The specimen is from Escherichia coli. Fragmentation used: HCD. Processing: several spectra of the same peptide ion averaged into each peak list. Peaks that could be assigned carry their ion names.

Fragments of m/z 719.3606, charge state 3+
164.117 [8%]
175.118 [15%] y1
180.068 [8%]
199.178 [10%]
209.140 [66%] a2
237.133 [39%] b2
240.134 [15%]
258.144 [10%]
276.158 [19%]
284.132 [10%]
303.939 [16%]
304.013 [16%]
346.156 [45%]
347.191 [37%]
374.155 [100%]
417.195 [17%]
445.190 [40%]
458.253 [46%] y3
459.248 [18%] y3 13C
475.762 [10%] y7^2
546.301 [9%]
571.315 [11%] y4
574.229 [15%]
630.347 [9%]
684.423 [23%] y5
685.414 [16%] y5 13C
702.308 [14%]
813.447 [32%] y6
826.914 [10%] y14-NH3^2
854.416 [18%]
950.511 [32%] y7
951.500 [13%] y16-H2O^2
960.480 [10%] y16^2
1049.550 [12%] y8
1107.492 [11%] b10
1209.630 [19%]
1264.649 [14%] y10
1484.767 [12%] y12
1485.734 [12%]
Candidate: HVSYNAGYTNVHELIPWR
Certainty: 0.99
Could also be: none close
Mods: none
Formula: C99H142N28O27
Theoretical neutral mass: 2155.0599 Da
Share of listed intensity explained: 47%